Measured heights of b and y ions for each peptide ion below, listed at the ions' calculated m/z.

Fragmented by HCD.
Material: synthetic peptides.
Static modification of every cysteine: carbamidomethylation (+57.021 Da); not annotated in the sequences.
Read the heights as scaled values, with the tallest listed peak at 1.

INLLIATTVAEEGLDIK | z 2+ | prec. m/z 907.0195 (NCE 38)
147.1128[0.056] "y1"
228.1343[1.000] "b2"
260.1969[0.125] "y2"
341.2183[0.782] "b3"
375.2238[0.089] "y3"
454.3024[0.132] "b4"
488.3079[0.033] "y4"
545.3293[0.149] "y5"
567.3865[0.012] "b5"
638.4236[0.006] "b6"
674.3719[0.088] "y6"
803.4146[0.061] "y7"
874.4517[0.113] "y8"
973.5201[0.047] "y9"
1074.5677[0.047] "y10"
1175.6154[0.066] "y11"
1246.6525[0.106] "y12"
1359.7366[0.050] "y13"
1472.8207[0.011] "y14"

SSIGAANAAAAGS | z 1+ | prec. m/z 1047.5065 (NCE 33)
106.0499[0.012] "y1"
163.0713[0.061] "y2"
175.0713[0.049] "b2"
234.1084[0.079] "y3"
288.1554[0.059] "b3"
305.1456[0.109] "y4"
345.1768[0.284] "b4"
376.1827[0.065] "y5"
416.2140[0.360] "b5"
447.2198[0.051] "y6"
487.2511[0.356] "b6"
561.2627[0.040] "y7"
601.2940[0.252] "b7"
632.2998[0.027] "y8"
672.3311[1.000] "b8"
743.3682[0.308] "b9"
760.3584[0.025] "y10"
814.4053[0.153] "b10"
885.4424[0.045] "b11"
942.4639[0.021] "b12"

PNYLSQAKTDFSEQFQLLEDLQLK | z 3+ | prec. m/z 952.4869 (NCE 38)
147.1128[0.132] "y1"
212.1030[1.000] "b2"
260.1969[0.170] "y2"
375.1663[0.652] "b3"
388.2554[0.110] "y3"
488.2504[0.127] "b4"
501.3395[0.187] "y4"
559.7775[0.019] "b10^2"
575.2824[0.053] "b5"
616.3665[0.141] "y5"
703.3409[0.049] "b6"
745.4091[0.167] "y6"
774.3781[0.068] "b7"
805.3783[0.035] "b14^2"
858.4931[0.185] "y7"
971.5771[0.149] "y8"
1118.5476[0.048] "b10"
1246.7042[0.051] "y10"
1265.6161[0.019] "b11"
1352.6481[0.025] "b12"
1481.6907[0.021] "b13"

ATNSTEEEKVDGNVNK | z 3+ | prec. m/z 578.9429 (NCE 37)
147.1128[0.390] "y1"
173.0921[0.755] "b2"
261.1557[1.000] "y2"
287.1350[0.033] "b3"
360.2242[0.172] "y3"
374.1670[0.034] "b4"
437.2431[0.088] "y8^2"
474.2671[0.071] "y4"
501.7644[0.062] "y9^2"
531.2885[0.634] "y5"
566.2856[0.098] "y10^2"
630.8069[0.226] "y11^2"
646.3155[0.700] "y6"
681.3308[0.315] "y12^2"
724.8468[0.407] "y13^2"
745.3839[0.616] "y7"
781.8683[0.277] "y14^2"
832.3921[0.051] "y15^2"
873.4789[0.307] "y8"
1002.5214[0.211] "y9"
1131.5641[0.208] "y10"
1260.6067[0.120] "y11"
1361.6543[0.057] "y12"
1448.6864[0.014] "y13"

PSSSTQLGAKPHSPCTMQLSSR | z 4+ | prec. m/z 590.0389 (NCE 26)
185.0921[0.178] "b2"
231.6372[0.020] "y4^2"
262.1510[0.024] "y2"
272.1241[0.030] "b3"
295.6665[0.040] "y5^2"
349.1830[0.267] "y3"
361.1867[0.065] "y6^2"
411.7105[0.022] "y7^2"
426.8861[0.083] "b13^3"
460.2038[0.024] "b5"
462.2671[0.396] "y4"
510.2502[0.041] "y13^3"
512.5806[0.182] "b15^3"
533.9292[0.033] "y14^3"
540.2523[1.000] "y9^2"
546.2631[0.203] "b16^3"
552.9363[0.074] "y15^3"
583.7682[0.264] "y10^2"
588.2624[0.303] "b6"
590.6310[0.283] "y16^3"
596.3094[0.263] "b12^2"
632.6295[0.198] "b18^3"
639.8255[0.418] "b13^2"
666.9998[0.062] "y18^3"
670.3242[0.046] "b19^3"
696.0104[0.072] "y19^3"
699.3348[0.051] "b20^3"
700.8241[0.178] "y12^2"
721.3661[0.233] "y6"
725.0211[0.495] "y20^3"
754.0318[0.870] "y21^3"
758.3679[0.046] "b8"
764.8716[0.094] "y13^2"
768.3672[0.052] "b15^2"
800.3901[0.104] "y14^2"
818.8911[0.168] "b16^2"
822.4138[0.266] "y7"
828.9009[0.621] "y15^2"
829.4050[0.518] "b9"
884.4113[0.130] "b17^2"
885.4429[0.226] "y16^2"
948.4406[0.103] "b18^2"
982.4445[0.063] "y8"
1079.4972[0.117] "y9"
1166.5293[0.027] "y10"
1400.6410[0.020] "y12"

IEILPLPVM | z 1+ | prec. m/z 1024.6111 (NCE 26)
346.1795[0.701] "y3"
356.2180[0.376] "b3"
469.3021[0.203] "b4"
556.3163[1.000] "y5"
566.3548[0.396] "b5"
669.4004[0.092] "y6"
679.4389[0.355] "b6"

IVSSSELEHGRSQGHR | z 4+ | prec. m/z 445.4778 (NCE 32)
175.1190[0.247] "y1"
213.1598[0.192] "b2"
312.1620[0.035] "y8^3"
369.1993[0.022] "y3"
392.8709[0.048] "y10^3"
399.2070[0.192] "b11^3"
399.2099[0.192] "y7^2"
435.8851[0.026] "y11^3"
464.8958[0.230] "y12^3"
467.7393[0.429] "y8^2"
493.9064[0.156] "y13^3"
522.9171[0.271] "y14^3"
532.2606[0.406] "y9^2"
555.9399[0.020] "y15^3"
584.2899[0.044] "y5"
588.8027[0.606] "y10^2"
603.2985[0.028] "b6"
653.3240[0.436] "y11^2"
696.8400[1.000] "y12^2"
734.3630[0.026] "b14^2"
740.3560[0.532] "y13^2"
783.8720[0.354] "y14^2"

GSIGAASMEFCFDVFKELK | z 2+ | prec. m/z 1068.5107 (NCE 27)
260.1969[0.312] "y2"
386.2034[0.187] "b5"
517.3344[0.228] "y4"
664.4028[0.324] "y5"
763.4713[0.279] "y6"
840.3940[0.367] "y13^2"
875.9126[0.452] "y14^2"
878.4982[0.270] "y7"
939.9419[0.903] "y16^2"
996.4839[0.365] "y17^2"
1025.5667[0.325] "y8"
1185.5973[0.450] "y9"
1332.6656[0.504] "y10"
1461.7083[0.870] "y11"
1592.7488[0.685] "y12"
1679.7808[1.000] "y13"
1878.8765[0.284] "y16"

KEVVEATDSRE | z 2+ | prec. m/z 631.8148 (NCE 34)
148.0604[0.130] "y1"
258.1448[0.236] "b2"
357.2133[0.354] "b3"
391.1936[1.000] "y3"
456.2816[0.199] "b4"
506.2205[0.129] "y4"
558.2882[0.091] "b10^2"
585.3243[0.132] "b5"
607.2682[0.234] "y5"
656.3614[0.065] "b6"
678.3053[0.605] "y6"
807.3479[0.979] "y7"
872.4360[0.331] "b8"
906.4163[0.938] "y8"
1005.4847[0.798] "y9"
1134.5273[0.503] "y10"